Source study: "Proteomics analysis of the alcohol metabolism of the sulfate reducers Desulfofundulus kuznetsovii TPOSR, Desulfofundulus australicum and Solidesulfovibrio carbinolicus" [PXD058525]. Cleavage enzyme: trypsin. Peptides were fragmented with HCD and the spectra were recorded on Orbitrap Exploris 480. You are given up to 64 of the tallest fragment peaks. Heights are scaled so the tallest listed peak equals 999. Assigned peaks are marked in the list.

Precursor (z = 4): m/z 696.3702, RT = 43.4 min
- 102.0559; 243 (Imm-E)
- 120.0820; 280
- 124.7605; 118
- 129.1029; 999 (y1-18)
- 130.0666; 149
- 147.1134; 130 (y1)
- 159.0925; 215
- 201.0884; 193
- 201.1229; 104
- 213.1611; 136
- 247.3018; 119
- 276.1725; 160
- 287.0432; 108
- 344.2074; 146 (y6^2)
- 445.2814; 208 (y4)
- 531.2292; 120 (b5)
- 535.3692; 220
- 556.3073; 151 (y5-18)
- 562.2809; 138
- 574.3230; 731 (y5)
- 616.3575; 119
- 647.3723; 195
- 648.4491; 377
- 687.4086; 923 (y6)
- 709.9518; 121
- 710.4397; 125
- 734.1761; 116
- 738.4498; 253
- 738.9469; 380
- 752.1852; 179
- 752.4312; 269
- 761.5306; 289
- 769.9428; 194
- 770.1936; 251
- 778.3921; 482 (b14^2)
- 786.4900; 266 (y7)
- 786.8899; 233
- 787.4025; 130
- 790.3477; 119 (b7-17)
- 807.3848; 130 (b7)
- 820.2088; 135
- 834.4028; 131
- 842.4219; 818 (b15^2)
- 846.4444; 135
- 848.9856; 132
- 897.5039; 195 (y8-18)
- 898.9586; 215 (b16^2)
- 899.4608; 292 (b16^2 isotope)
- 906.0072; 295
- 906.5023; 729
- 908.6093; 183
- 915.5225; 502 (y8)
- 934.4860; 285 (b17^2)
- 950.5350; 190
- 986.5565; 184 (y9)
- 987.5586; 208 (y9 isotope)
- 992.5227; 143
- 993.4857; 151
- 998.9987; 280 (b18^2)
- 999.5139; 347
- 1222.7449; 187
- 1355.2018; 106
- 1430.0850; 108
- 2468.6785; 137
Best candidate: LGMNDYLAKPHSIDQLAEVLEANLK - high
Modifications: none
Chemical formula: C123H200N32O39S
Calculated monoisotopic mass: 2781.4371 Da
Backbone bonds with an ion: 11 of 24
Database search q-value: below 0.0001
Order not fixed by the main ion series: L1-D5, Y6-L7, A8-D14, A22-L24